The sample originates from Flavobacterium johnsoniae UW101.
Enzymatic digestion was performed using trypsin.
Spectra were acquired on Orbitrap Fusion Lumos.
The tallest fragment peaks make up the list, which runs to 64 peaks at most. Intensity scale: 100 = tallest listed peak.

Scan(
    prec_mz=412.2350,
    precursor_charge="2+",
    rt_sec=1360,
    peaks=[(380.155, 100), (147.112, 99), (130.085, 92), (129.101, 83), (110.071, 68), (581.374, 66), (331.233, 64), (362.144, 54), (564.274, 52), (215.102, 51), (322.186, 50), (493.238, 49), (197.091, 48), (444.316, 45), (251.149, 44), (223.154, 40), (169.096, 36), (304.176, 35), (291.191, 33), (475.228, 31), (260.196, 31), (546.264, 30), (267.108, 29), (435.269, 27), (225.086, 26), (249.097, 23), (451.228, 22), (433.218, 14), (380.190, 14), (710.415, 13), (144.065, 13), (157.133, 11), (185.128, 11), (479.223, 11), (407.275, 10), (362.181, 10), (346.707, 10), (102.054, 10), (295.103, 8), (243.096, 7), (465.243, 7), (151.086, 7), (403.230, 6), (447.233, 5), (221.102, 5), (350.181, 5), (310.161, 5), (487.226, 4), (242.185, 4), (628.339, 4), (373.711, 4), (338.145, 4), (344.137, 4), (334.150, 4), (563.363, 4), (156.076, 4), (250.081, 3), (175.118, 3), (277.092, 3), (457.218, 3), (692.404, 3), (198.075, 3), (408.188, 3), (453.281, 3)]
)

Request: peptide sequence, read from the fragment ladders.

The neutral mass calculated from the precursor m/z 412.2350 and charge 2+ is 822.455 Da.

y ions read from the C-terminal end; the starting point is water plus a proton (19.018):
y1 147.112: +128.094 = K
y2 260.196: +113.084 = L/I
y3 331.233: +71.037 = A
y4 444.316: +113.083 = L/I
y5 581.374: +137.058 = H
y6 710.415: +129.041 = E
How far from the last y ion to MH+? 113.05 = A with the terminal +42.01

b series, N-terminal end first, starting from the mass of a proton (1.007):
b2 243.096: +242.089 = a gap that fits N + Q (order open)
b3 380.155: +137.059 = H
b4 493.238: +113.083 = L/I
b5 564.274: +71.036 = A
(MH+ - H2O) less the final b ion: 241.18 = a gap that fits K + L/I (order open)

Answer: the peptide is (ac)-AEHIAIK, with calculated mass 822.460 Da. Note that the steps do not separate L from I.

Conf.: 85%
Peak annotations: Imm-E 102.054, Imm-H 110.071, y1-H2O 129.101, y1-NH3 130.085, y1 147.112, int IA-CO 157.133, int IA 185.128, a2 215.102, int HI-CO 223.154, b2-H2O 225.086, y2-H2O 242.185, b2 243.096, int EH-H2O 249.097, int HI 251.149, y2 260.196, int EH 267.108, y5++ 291.191, int HIA 322.186, y3 331.233, y6-H2O++ 346.707, b3-H2O 362.144, int EHI-H2O 362.181, b3 380.155, int EHI 380.190, parent-H2O++ 403.230, int HIAI 435.269, y4 444.316, int EHIA 451.228, a4 465.243, b4-H2O 475.228, b4 493.238, b5-H2O 546.264, b5 564.274, y5 581.374, y6-H2O 692.404, y6 710.415